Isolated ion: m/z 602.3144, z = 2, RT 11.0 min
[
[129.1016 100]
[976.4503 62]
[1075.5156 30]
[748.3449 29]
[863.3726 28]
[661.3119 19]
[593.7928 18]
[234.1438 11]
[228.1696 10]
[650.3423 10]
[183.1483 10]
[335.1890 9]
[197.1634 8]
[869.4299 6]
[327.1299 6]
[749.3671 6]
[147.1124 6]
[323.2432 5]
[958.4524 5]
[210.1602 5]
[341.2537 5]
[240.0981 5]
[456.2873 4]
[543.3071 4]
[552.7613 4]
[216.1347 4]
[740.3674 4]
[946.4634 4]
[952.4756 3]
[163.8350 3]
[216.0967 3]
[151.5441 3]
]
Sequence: KVLDSPNDTSK, 99%
PTMs: none
Chemical formula: C50H86N14O20
Calculated monoisotopic mass: 1202.6143 Da
Error: -0.0 ppm
Share of listed intensity explained: 86%
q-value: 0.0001
Protein's organism: Caenorhabditis elegans
Labelled peaks: 147.1124 (y1 +K), 234.1438 (y2 +S), 335.1890 (y3 +T), 661.3119 (y6 +PND), 748.3449 (y7 +S), 863.3726 (y8 +D), 976.4503 (y9 +L), 1075.5156 (y10 +V), 228.1696 (b2 +KV), 341.2537 (b3 +L), 456.2873 (b4 +D), 543.3071 (b5 +S), 869.4299 (b8 +PND), 129.1016 (y1-H2O), 216.1347 (y2-H2O), 958.4524 (y9-H2O), 210.1602 (b2-H2O), 323.2432 (b3-H2O), 952.4756 (b9-H2O), 593.7928 (p-NH3²⁺), 327.1299 (int. PND)

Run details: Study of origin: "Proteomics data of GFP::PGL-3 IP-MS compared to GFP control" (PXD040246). Species sampled: Caenorhabditis elegans. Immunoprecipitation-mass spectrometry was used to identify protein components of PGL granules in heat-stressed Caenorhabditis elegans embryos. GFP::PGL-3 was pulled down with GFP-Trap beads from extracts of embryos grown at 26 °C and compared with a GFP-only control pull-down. Conditions of this sample: material: embryos; treatment: heat stress (26 °C); extract: GFP-Trap immunoprecipitation. Cleaved with trypsin. Mass spectrometer Orbitrap Exploris 480, fragmentation HCD.